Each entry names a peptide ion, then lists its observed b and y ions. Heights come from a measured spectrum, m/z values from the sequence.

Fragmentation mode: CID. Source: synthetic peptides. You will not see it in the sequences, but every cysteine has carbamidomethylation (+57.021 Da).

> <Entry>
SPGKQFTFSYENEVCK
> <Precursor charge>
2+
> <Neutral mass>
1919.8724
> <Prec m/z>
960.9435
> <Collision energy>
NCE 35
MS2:
(868.90,100) y14^2
(1423.62,55) y11
(1028.44,54) y8
(1276.55,54) y10
(1175.50,45) y9
(840.39,43) y13^2
(1551.68,32) y12
(893.45,24) b8
(941.40,23) y7
(1614.74,21) b14
(917.43,21) y15^2
(649.30,20) y5
(778.34,17) y6
(746.38,16) b7
(1272.59,15) b11
(645.34,15) b6
(307.14,12) y2
(498.27,11) b5
(1515.68,11) b13
(1143.55,10) b10
(370.21,10) b4
(406.21,9) y3
(887.89,8) b15^2
(980.48,7) b9
(535.25,5) y4
(1386.63,4) b12
(758.34,4) b13^2
(1736.79,4) y14
(807.88,3) b14^2
(1774.77,2) b15
(776.34,2) y12^2
(693.82,2) b12^2
(1679.77,2) y13
(712.31,1) y11^2
(572.28,1) b10^2
(588.26,1) y9^2
(447.23,1) b8^2
(638.78,1) y10^2
(1833.85,1) y15
//

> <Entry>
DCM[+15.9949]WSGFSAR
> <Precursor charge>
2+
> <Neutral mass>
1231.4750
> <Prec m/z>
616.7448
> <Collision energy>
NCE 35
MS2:
(810.39,100) y7
(624.31,66) y6
(537.28,56) y5
(957.42,46) y8
(333.19,41) y3
(423.10,38) b3
(276.06,36) b2
(559.23,28) y9^2
(900.30,27) b7
(609.18,26) b4
(696.21,18) b5
(1058.37,13) b9
(480.26,9) y4
(479.22,8) y8^2
(753.23,6) b6
(246.16,6) y2
(987.33,4) b8
(175.12,2) y1
//

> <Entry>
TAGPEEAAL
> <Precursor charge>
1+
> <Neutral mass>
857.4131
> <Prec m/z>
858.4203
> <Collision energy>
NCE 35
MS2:
(727.33,100) b8
(686.34,65) y7
(656.29,57) b7
(585.25,20) b6
(629.31,17) y6
(456.21,6) b5
(532.26,2) y5
(327.17,2) b4
(757.37,2) y8
(403.22,1) y4
//

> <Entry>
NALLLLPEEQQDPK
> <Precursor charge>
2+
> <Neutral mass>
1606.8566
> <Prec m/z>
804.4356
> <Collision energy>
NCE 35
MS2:
(970.45,100) y8
(638.42,32) b6
(1083.53,28) y9
(525.34,17) b5
(1196.62,13) y10
(412.26,8) b4
(299.17,7) b3
(1364.71,5) b12
(1309.70,4) y11
(655.35,2) y11^2
(1249.68,2) b11
(244.17,1) y2
(711.90,1) y12^2
(744.35,1) y6
(615.31,1) y5
(873.39,1) y7
(359.19,1) y3
(993.56,1) b9
(1121.62,1) b10
(487.25,1) y4
(735.48,1) b7
(864.52,1) b8
(542.27,1) y9^2
(598.81,1) y10^2
(747.41,1) y13^2
(485.73,1) y8^2
(1422.78,1) y12
(437.20,1) y7^2
(1461.76,1) b13
//

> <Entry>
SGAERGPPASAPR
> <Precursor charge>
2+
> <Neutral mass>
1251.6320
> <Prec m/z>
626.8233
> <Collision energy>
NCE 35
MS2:
(752.37,100) b8
(752.40,100) y8
(454.76,70) y9^2
(981.47,54) b11
(695.38,45) y7
(501.24,31) b5
(501.28,31) y5
(583.31,21) y12^2
(558.26,15) b6
(598.33,15) y6
(910.44,14) b10
(1078.53,14) b12
(519.28,13) y10^2
(430.24,9) y4
(823.41,7) b9
(272.17,7) y2
(343.21,6) y3
(412.21,5) b9^2
(345.14,5) b4
(216.10,4) b3
(348.20,4) y7^2
(299.67,4) y6^2
(491.24,3) b11^2
(1165.61,3) y12
(655.32,2) b7
(908.51,2) y9
(376.69,1) b8^2
(376.71,1) y8^2
(328.16,1) b7^2
(279.64,1) b6^2
(1037.55,1) y10
(175.12,1) y1
//

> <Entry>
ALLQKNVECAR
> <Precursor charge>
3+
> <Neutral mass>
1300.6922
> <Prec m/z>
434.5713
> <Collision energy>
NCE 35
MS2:
(559.29,100) y9^2
(502.75,25) y8^2
(185.13,19) b2
(406.19,10) y3
(535.23,9) y4
(384.24,5) b7^2
(298.21,5) b3
(426.27,4) b4
(615.83,3) y10^2
(448.76,2) b8^2
(668.41,2) b6
(317.65,2) y5^2
(334.71,1) b6^2
(634.30,1) y5
(748.34,1) y6
(528.78,1) b9^2
(767.48,1) b7
(175.12,1) y1
(268.12,1) y4^2
(554.37,1) b5
(246.16,1) y2
(374.67,1) y6^2
(564.30,1) b10^2
(203.60,1) y3^2
(896.52,1) b8
(438.72,1) y7^2
(876.44,1) y7
//

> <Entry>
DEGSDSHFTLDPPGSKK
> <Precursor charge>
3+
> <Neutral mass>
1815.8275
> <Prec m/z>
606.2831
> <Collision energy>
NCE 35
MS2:
(786.89,100) y15^2
(307.19,36) y6^2
(613.37,23) y6
(1204.48,16) b11
(245.08,10) b2
(758.38,10) y14^2
(714.86,8) y13^2
(516.31,5) y5
(728.25,5) b7
(728.30,5) b14^2
(728.39,5) y7
(657.35,5) y12^2
(545.23,3) b10^2
(545.30,3) y10^2
(976.36,2) b9
(488.69,2) b9^2
(302.10,2) b3
(841.48,2) y8
(1089.45,1) b10
(1089.59,1) y10
(942.53,1) y9
(419.26,1) y4
(504.16,1) b5
(875.32,1) b8
(364.63,1) b7^2
(364.70,1) y7^2
(651.27,1) b12^2
(471.77,1) y9^2
(258.66,1) y5^2
(389.13,1) b4
(835.87,1) b16^2
(421.24,1) y8^2
(362.24,1) y3
(851.41,1) y16^2
(1542.63,1) b15
(1226.65,1) y11
(275.21,1) y2
(699.79,1) b13^2
(210.13,1) y4^2
//

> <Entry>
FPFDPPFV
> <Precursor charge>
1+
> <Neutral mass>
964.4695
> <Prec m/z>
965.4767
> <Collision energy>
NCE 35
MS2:
(459.26,100) y4
(848.40,22) b7
(507.22,8) b4
(362.21,8) y3
(574.29,7) y5
(604.28,5) b5
(818.41,4) y7
(701.33,2) b6
(721.36,1) y6
(392.20,1) b3
//

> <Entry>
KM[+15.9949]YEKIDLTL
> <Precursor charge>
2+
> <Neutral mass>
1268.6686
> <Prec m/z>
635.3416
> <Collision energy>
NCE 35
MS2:
(569.79,100) b9^2
(1141.58,70) y9
(994.55,44) y8
(519.27,38) b8^2
(1037.53,37) b8
(924.45,34) b7
(809.42,26) b6
(233.15,26) y2
(462.73,24) b7^2
(571.29,24) y9^2
(568.24,22) b4
(696.34,17) b5
(702.44,15) y6
(276.14,10) b2
(831.48,10) y7
(439.20,9) b3
(346.23,6) y3
(405.21,4) b6^2
(574.34,4) y5
(461.26,3) y4
(1138.58,2) b9
(416.24,1) y7^2
(351.72,1) y6^2
//

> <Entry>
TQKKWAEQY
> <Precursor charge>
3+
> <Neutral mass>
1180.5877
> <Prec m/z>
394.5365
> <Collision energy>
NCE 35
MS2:
(500.76,100) b8^2
(182.08,22) y1
(436.73,12) b7^2
(230.11,5) b2
(372.21,3) b6^2
(510.22,2) y4
(476.75,1) y7^2
(486.30,1) b4
(243.66,1) b4^2
(310.14,1) y2
(336.70,1) b5^2
(358.21,1) b3
(439.18,1) y3
(540.78,1) y8^2
(743.42,1) b6
(872.46,1) b7
//

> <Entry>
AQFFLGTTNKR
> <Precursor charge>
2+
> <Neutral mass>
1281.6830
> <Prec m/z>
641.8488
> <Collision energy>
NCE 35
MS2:
(676.37,100) y6
(542.30,78) y9^2
(789.46,57) y7
(1083.59,39) y9
(936.53,37) y8
(347.17,22) b3
(619.35,20) y5
(200.10,12) b2
(468.77,12) y8^2
(518.30,12) y4
(607.32,10) b5
(494.24,10) b4
(606.33,8) y10^2
(395.23,5) y7^2
(417.26,4) y3
(664.35,2) b6
(303.21,2) y2
(765.39,2) b7
(1108.58,1) b10
(338.69,1) y6^2
(980.48,1) b9
(310.18,1) y5^2
(866.44,1) b8
//

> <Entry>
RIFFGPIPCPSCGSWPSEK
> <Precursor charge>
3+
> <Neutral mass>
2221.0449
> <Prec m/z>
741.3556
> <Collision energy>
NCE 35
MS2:
(696.29,100) y12^2
(831.49,73) b7
(881.91,17) b15^2
(567.75,12) y10^2
(1134.49,11) y10
(621.35,11) b5
(1391.57,8) y12
(460.24,8) y4
(544.79,7) b9^2
(1088.57,6) b9
(359.71,5) b6^2
(733.35,4) y6
(829.87,4) y15^2
(416.25,4) b7^2
(646.32,3) y5
(788.87,3) b14^2
(790.37,3) y7
(716.85,3) b12^2
(564.33,3) b4
(718.40,2) b6
(903.40,2) y16^2
(636.83,2) b11^2
(363.19,2) y3
(973.96,2) b17^2
(950.40,2) y8
(417.26,2) b3
(647.76,1) y11^2
(801.36,1) y14^2
(976.94,1) y17^2
(928.54,1) b8
(475.71,1) y8^2
(1037.44,1) y9
(1294.52,1) y11
(519.22,1) y9^2
(593.32,1) b10^2
(464.77,1) b8^2
(1272.66,1) b11
(270.19,1) b2
(311.18,1) b5^2
(752.83,1) y13^2
(276.16,1) y2
(395.69,1) y7^2
(367.18,1) y6^2
(230.62,1) y4^2
(1504.66,1) y13
//

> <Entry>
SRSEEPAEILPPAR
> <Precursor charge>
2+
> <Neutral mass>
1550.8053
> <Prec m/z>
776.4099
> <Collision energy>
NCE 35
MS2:
(963.56,100) y9
(1112.56,60) b10
(589.26,48) b5
(440.26,34) y4
(666.43,31) y6
(886.39,27) b8
(1092.60,25) y10
(460.22,23) b4
(1308.68,19) y12
(1377.70,15) b13
(999.47,11) b9
(553.35,10) y5
(1221.65,5) y11
(757.35,4) b7
(795.47,4) y7
(866.51,4) y8
(331.17,3) b3
(343.21,3) y3
(244.14,3) b2
(686.31,2) b6
(500.24,2) b9^2
(605.31,2) b11^2
(689.35,1) b13^2
(611.33,1) y11^2
(1209.61,1) b11
(398.24,1) y7^2
(556.78,1) b10^2
(379.18,1) b7^2
(246.16,1) y2
(433.76,1) y8^2
(443.70,1) b8^2
(482.28,1) y9^2
//

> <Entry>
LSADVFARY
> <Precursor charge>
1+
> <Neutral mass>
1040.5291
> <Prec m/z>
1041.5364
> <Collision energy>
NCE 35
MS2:
(655.36,100) y5
(860.46,28) b8
(556.29,5) y4
(770.38,4) y6
(841.42,4) y7
(486.26,2) b5
(387.19,2) b4
(633.32,2) b6
(928.45,2) y8
(704.36,1) b7
(338.18,1) y2
(409.22,1) y3
//